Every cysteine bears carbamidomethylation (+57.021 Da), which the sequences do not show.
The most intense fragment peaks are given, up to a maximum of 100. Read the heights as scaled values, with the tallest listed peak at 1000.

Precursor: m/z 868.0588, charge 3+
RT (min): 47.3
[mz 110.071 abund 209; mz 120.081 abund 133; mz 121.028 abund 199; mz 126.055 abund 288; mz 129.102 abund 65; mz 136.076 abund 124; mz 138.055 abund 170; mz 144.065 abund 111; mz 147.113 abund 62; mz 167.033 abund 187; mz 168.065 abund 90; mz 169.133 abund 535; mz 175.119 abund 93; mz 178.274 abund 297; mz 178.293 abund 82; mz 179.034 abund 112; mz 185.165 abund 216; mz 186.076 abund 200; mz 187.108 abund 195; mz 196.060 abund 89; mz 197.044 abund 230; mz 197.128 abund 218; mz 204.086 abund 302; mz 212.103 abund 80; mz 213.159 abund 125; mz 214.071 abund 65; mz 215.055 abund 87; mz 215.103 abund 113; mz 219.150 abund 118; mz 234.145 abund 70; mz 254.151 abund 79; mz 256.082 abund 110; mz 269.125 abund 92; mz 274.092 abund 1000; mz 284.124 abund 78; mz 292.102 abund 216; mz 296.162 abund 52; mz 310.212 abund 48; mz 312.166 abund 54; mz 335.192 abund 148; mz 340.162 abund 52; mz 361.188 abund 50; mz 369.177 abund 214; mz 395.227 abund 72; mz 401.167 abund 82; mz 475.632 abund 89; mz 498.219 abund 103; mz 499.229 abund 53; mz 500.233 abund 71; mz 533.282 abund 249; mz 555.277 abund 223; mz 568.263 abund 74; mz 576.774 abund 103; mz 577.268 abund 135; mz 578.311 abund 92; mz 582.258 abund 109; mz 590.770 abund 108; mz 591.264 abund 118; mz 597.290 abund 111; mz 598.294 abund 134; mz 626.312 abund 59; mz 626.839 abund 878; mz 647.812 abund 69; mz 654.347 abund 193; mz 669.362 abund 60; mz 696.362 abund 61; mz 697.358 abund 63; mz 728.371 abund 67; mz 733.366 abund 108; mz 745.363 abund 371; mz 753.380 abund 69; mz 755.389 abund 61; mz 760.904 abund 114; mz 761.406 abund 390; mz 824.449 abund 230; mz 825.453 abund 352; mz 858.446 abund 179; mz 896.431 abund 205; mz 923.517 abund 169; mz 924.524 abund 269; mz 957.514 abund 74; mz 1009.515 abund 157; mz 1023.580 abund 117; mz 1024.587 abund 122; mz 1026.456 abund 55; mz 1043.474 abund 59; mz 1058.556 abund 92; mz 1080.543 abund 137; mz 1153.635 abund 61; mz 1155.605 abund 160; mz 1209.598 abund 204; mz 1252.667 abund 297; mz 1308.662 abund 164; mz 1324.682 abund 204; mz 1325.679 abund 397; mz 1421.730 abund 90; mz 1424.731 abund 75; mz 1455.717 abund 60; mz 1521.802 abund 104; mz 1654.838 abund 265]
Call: DVSTPPTVLPDNFPR + O-linked sugar of composition HexNAc1Hex1NeuAc2 (+947.323 Da) (site open)
Estimated probability: 90%
What each peak is: y_1 175.119, y_4 533.282, y_6 745.363, y_7 858.446, y_8 957.514, y_9 1058.556, y_10 1155.605, y_10^2 578.311, y_11 1252.667, y_11^2 626.839, b_2 215.103, b_5 500.233, b_6 597.290, y_14-H2O 1521.802, y_14-H2O^2 761.406, b_3-H2O 284.124, a_2 187.108, HexNAc fragment oxonium 138.055, HexNAc fragment oxonium 144.065, HexNAc-2H2O oxonium 168.065, HexNAc-H2O oxonium 186.076, HexNAc oxonium 204.086, NeuAc-H2O oxonium 274.092, NeuAc oxonium 292.102, Y0 1654.838, internal TPP 296.162, internal VLP 310.212, internal PPTV 395.227, Imm-F 120.081

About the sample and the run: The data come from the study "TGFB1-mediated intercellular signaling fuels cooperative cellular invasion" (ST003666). Material from Homo sapiens was analysed. Sample conditions: material: conditioned medium; strain: leader subpopulation. The peptides come from proteins digested with trypsin. Setup: Thermo Orbitrap Fusion Lumos Tribrid, HCD.